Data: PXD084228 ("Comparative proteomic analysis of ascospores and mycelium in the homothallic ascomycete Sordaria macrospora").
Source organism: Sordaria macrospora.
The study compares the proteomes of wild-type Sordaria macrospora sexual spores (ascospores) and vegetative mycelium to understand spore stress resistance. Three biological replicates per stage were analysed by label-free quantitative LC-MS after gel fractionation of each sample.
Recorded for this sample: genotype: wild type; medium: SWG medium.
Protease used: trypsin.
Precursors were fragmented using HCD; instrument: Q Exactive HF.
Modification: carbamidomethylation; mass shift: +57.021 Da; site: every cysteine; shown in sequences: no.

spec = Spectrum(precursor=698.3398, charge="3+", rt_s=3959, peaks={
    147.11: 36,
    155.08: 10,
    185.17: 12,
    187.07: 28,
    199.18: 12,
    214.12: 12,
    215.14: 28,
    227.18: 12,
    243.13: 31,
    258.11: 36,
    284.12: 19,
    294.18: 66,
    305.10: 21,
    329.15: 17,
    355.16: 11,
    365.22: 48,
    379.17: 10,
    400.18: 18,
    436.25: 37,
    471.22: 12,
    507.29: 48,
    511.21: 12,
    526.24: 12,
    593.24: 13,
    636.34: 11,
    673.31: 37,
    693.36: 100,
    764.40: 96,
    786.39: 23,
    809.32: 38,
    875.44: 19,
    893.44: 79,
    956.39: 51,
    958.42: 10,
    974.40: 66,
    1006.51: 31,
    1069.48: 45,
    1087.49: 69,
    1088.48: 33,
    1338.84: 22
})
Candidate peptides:
- EGDPGHSFFLLEAGEAAAFK (confident, 99%)
Calculated monoisotopic mass: 2091.9902 Da | Matched intensity: 85% | Bonds covered: 13 of 19 | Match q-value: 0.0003 | Precursor neutral mass: 2091.998 Da
Interpreted peaks:
693.36: y7
764.40: y8
893.44: y9
1087.49: b10
974.40: b9
294.18: y2
956.39: b9-H2O
365.22: y3
507.29: y5
1069.48: b10-H2O
809.32: b8-H2O
673.31: PGHSFF internal
436.25: y4
258.11: EAG internal
147.11: y1
1006.51: y10
243.13: LE internal
187.07: b2
215.14: LE-CO internal
875.44: y9-H2O
329.15: AGEA internal
593.24: b6
526.24: PGHSF internal
199.18: LL-CO internal
214.12: AAA internal
227.18: LL internal
636.34: y6
379.17: PGHS internal
155.08: PG internal